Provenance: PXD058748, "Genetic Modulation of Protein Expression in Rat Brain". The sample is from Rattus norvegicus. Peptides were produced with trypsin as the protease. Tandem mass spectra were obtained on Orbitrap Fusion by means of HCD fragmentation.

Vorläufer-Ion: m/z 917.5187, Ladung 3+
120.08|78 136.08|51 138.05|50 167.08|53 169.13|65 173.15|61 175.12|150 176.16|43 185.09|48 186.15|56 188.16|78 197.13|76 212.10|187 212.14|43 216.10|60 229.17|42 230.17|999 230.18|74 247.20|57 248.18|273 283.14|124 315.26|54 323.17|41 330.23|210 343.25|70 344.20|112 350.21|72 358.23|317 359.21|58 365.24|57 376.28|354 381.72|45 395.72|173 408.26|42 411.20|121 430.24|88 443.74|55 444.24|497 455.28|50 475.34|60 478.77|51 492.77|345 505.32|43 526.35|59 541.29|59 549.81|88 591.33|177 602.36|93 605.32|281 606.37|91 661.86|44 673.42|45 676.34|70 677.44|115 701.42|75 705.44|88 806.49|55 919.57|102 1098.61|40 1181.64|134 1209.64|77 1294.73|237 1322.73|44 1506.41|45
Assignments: 376.28 [y1+ +K[TMT6plex]], 475.34 [y2+ +V], 677.44 [y4+ +TT], 806.49 [y5+ +E], 919.57 [y6+ +I], 395.72 [b4++], 444.24 [b5++ +P], 492.77 [b6++ +P], 541.29 [b7++ +P], 1209.64 [b8+ +Q], 605.32 [b8++], 1322.73 [b9+ +I], 661.86 [b9++], 676.34 [b3-NH3+], 1181.64 [a8+], 1294.73 [a9+], 283.14 [internal PNA], 323.17 [internal PPQ], 411.20 [internal PNAQ], 120.08 [imm. F], 230.17 [intact tag]
Proposed peptide: [TMT6plex]-RFC[Carbamidomethyl]PPPPQIPNAQVIETTVK[TMT6plex]
Match confidence: 99%
Modified residues: a TMT 6/10/11-plex tag on the N-terminus, carbamidomethylation on C3 and a TMT 6/10/11-plex tag on K20
Calculated mass: 2749.5355 Da
Intensity explained: 53%
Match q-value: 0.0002
Residues whose order the peaks leave open: R1-P4, P10-V14